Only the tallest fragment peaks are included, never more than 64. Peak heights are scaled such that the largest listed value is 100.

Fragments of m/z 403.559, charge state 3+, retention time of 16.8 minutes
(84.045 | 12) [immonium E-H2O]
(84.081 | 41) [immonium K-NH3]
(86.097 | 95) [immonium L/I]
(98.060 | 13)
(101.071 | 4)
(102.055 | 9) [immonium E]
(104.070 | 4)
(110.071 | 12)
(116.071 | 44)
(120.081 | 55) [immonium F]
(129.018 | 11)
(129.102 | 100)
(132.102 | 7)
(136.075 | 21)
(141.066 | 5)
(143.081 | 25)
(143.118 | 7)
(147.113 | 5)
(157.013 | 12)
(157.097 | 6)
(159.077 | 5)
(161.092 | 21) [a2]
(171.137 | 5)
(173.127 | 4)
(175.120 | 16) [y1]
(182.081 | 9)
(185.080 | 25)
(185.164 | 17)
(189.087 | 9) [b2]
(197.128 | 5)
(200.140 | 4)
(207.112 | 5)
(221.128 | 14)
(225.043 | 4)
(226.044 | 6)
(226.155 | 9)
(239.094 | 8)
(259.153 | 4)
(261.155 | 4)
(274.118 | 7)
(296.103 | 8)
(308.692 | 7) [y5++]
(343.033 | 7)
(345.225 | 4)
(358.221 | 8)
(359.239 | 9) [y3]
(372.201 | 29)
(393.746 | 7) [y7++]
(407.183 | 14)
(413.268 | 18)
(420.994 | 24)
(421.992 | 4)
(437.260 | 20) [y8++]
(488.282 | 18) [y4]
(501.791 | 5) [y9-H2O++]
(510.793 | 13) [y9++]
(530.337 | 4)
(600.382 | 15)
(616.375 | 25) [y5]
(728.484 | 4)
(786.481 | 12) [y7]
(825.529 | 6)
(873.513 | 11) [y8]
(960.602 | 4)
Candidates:
- STFSGIKELAR, 99%
Observed mass: 1207.655 Da

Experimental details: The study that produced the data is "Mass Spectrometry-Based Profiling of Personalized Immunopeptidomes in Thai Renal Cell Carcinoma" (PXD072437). This sample is of Homo sapiens origin. Immunopeptidomes of renal cell carcinoma tumours from 13 patients were profiled to find tumour-specific HLA class I ligands and neoantigens. Patient exome sequencing gave personalised protein databases. Peptides were identified by database search and de novo sequencing, and each tumour's peptides were fractionated and run as a fraction series. Sample details: material: kidney tumour tissue; clinical group: renal cell carcinoma; extract: HLA class I immunopeptides (W6/32 immunoprecipitation); fraction: 2. Enzyme: none (no digestion step). Instrument for these spectra: Q Exactive HF.